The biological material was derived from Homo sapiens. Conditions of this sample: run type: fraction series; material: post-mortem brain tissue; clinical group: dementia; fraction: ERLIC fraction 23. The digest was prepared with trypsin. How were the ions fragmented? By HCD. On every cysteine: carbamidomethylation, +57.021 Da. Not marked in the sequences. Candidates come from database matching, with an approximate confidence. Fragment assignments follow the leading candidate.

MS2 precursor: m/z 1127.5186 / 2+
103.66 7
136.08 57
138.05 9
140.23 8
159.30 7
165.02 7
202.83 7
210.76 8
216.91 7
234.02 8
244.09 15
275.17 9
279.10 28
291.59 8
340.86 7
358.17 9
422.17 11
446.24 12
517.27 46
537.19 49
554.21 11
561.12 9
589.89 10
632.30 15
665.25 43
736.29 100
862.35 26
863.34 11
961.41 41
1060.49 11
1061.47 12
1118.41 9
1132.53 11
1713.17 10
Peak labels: b6-18 = 736.29, imm Y = 136.08, b4-18 = 537.19, y5 = 517.27, b5-18 = 665.25, y9 = 961.41, YD internal = 279.10, y8 = 862.35, y6 = 632.30, DQ internal = 244.09, y4 = 446.24, y10 = 1060.49, b3-18 = 422.17
ID: Q[Deamidated]FYDQALQQAVVDDDANNAK (doubtful); else QFYDQALQ[Deamidated]QAVVDDDANNAK (doubtful); else QFYDQALQQ[Deamidated]AVVDDDANNAK (doubtful); else QFYDQ[Deamidated]ALQQAVVDDDANNAK (doubtful)
Measured neutral mass: 2253.023 Da